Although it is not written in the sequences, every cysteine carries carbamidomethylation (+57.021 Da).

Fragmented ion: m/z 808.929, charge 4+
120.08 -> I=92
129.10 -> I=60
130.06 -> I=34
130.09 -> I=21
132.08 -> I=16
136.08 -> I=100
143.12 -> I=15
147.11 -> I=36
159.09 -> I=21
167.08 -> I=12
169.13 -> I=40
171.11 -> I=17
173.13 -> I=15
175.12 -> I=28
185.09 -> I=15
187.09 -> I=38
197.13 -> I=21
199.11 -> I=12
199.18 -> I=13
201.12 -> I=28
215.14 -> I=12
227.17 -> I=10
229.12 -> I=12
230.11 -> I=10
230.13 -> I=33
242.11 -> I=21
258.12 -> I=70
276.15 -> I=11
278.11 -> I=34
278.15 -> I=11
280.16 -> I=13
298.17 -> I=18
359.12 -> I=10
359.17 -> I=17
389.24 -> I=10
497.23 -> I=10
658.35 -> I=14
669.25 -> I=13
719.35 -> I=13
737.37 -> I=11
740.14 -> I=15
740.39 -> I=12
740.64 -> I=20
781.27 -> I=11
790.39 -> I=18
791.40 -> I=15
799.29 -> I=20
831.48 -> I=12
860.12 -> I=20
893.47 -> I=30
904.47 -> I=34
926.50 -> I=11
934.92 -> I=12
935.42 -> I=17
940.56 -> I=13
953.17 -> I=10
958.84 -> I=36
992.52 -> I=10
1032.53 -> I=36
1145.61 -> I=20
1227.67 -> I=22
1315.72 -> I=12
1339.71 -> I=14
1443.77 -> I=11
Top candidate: AWTPVTYTVTRQNATVQGLIQGKSYFFR
Assignment confidence: 90%
Mods: none
Elemental formula: C149H226N40O41
Theoretical neutral mass: 3231.6829 Da
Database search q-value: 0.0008
Protein match: Titin (Ttn, A2ASS6)
Position in protein: 18451-18478
Taxon: Mus musculus
Measured neutral mass: 3231.687 Da
Labelled peaks:
120.08,Imm-F
136.08,Imm-Y
143.12,int(GL-28)
159.09,Imm-W
169.13,int(PV-28)
171.11,int(GL)
173.13,int(VT-28)
175.12,y1
197.13,int(PV)
199.11,int(TP)
199.18,int(LI-28)
201.12,int(VT)
227.17,int(LI)
230.13,a2
258.12,b2
280.16,int(TPV-18)
298.17,int(TPV)
359.17,b3
658.35,y11^2
719.35,y5
893.47,y23^3
904.47,y7
926.50,y24^3
958.84,y25^3
992.52,y26^3
1032.53,y8
1145.61,y9
1315.72,y11
1339.71,y23^2
1443.77,y12

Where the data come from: Source organism: Mus musculus. The sample: strain: C57BL/6J; material: quadriceps muscle; extract: multiplexed kinase inhibitor bead enrichment. Protease: trypsin. Fragmentation by HCD; spectra measured on Q Exactive HF.